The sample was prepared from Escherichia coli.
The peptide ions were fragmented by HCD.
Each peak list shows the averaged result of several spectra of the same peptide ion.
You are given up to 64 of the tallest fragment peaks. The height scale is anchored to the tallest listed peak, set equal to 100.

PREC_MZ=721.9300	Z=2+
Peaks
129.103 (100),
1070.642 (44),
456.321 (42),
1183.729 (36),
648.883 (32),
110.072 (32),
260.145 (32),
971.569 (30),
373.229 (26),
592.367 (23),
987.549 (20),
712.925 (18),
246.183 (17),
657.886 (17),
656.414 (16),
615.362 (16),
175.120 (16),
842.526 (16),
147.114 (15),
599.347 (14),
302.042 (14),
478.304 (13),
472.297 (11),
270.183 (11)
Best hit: MKIVEVKHPLVK plus a sodium ion in place of a proton (+21.982 Da), site not determined
Reliability: 99%
Alternatives: nothing close
Taxon: Escherichia coli
Ions assigned: 110.07 = H immonium, 129.10 = y1-H2O, 147.11 = y1, 246.18 = y2, 260.15 = b2, 373.23 = b3, 456.32 = y4, 472.30 = b4, 592.37 = y10(2+), 599.35 = b10(2+), 648.88 = b11(2+), 656.41 = y11(2+), 712.93 = parent-H2O(2+), 971.57 = y8, 987.55 = b8, 1070.64 = y9, 1183.73 = y10